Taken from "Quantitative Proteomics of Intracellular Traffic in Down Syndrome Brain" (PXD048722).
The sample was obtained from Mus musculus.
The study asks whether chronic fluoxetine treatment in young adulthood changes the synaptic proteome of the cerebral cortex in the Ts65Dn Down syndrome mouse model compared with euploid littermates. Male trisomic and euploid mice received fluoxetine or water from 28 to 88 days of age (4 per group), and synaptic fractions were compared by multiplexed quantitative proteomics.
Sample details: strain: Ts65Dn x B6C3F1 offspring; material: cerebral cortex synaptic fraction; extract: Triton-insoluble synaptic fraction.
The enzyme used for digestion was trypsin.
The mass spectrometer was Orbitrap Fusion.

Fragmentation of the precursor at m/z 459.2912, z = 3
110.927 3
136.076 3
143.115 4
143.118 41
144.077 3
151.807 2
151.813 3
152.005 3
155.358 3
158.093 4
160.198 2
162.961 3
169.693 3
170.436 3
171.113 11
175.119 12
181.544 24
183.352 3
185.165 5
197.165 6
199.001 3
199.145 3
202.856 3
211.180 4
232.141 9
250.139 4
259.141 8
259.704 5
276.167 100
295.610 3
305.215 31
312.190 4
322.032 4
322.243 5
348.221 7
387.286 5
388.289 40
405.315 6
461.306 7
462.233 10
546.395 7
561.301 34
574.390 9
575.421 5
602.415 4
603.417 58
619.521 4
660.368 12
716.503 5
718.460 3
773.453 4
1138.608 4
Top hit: GIK[+304.2071]LVVADTR
ID confidence: almost certain
Could also be: none
Modifications: a TMTpro tag on K3
Monoisotopic mass: 1374.8519 Da
Explained intensity: 63%
Bond coverage: 7 of 9
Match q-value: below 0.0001
Stretches of unproven order: G1-I2, A7-D8
Assignments: a_2 = 143.118, y_1-NH3 = 158.093, b_2 = 171.113, y_1 = 175.119, int. VV = 199.145, y_2-NH3 = 259.141, y_2 = 276.167, tag ion = 305.215, y_4 = 462.233, int. IK[+304.2071] = 546.395, y_5 = 561.301, a_3 = 575.421, b_3 = 603.417, y_6 = 660.368, b_4 = 716.503, y_7 = 773.453